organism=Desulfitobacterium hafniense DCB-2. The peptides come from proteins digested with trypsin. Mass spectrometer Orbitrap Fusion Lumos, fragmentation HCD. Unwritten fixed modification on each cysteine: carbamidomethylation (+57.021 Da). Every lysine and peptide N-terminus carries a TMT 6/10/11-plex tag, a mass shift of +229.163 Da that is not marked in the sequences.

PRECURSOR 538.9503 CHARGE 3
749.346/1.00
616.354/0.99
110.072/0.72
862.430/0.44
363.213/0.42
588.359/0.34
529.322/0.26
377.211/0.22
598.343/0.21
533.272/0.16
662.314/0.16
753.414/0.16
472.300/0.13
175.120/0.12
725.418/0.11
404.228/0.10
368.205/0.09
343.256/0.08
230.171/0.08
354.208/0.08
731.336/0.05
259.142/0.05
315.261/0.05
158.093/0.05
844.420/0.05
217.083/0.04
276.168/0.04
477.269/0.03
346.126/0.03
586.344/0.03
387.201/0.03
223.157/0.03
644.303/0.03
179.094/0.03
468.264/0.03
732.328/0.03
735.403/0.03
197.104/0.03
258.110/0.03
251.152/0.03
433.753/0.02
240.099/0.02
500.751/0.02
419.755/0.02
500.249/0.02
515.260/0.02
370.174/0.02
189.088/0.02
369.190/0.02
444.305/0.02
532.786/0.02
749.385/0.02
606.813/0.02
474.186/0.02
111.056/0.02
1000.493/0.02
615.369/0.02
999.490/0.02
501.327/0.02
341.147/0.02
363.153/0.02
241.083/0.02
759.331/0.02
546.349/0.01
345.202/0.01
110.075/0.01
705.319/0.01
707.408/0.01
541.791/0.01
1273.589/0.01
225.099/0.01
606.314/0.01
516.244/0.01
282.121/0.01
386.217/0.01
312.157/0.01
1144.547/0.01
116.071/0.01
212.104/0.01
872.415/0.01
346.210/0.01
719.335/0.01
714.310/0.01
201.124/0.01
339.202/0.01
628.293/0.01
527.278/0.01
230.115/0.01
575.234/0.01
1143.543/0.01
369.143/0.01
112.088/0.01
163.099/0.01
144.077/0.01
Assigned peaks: 175.120: y1, 276.168: y2, 404.228: y3, 533.272: y4, 662.314: y5, 749.346: y6, 862.430: y7, 999.490: y8, 500.249: y8^2+, 1143.543: y10, 343.256: b1, 472.300: b2, 529.322: b3, 616.354: b4, 753.414: b5, 377.211: b5^2+, 433.753: b6^2+, 477.269: b7^2+, 541.791: b8^2+, 606.314: b9^2+, 158.093: y1-17, 259.142: y2-17, 386.217: y3-18, 387.201: y3-17, 515.260: y4-18, 516.244: y4-17, 644.303: y5-18, 731.336: y6-18, 732.328: y6-17, 844.420: y7-18, 598.343: b4-18, 735.403: b5-18, 368.205: b5-18^2+, 468.264: b7-18^2+, 532.786: b8-18^2+, 315.261: a1, 444.305: a2, 501.327: a3, 588.359: a4, 725.418: a5, 189.088: int(SE-28), 197.104: int(SH-28), 201.124: int(LS), 212.104: int(QT-18), 217.083: int(SE), 223.157: int(HL-28), 225.099: int(SH), 230.115: int(QT), 240.099: int(EQ-18), 251.152: int(HL), 258.110: int(EQ), 282.121: int(GSH), 346.126: int(SEE), 474.186: int(SEEQ), 110.072: imm H, 112.088: imm R-17, 230.171: cleaved tag, 500.751: y8^2+ iso1, 606.813: b9^2+ iso1, 1000.493: y8 iso1, 1144.547: y10 iso1
Hits:
1. IEGSHLSEEQTR (prob. 99%)
Formula: C64[13C]4H112N19[15N]O25
Theoretical neutral mass: 1613.8212 Da
Explained intensity: 87%
Source protein: Filamentation induced by cAMP protein Fic (Dhaf_1819, B8FQH3)
Position in protein: 36-47
Precursor neutral mass: 1613.829 Da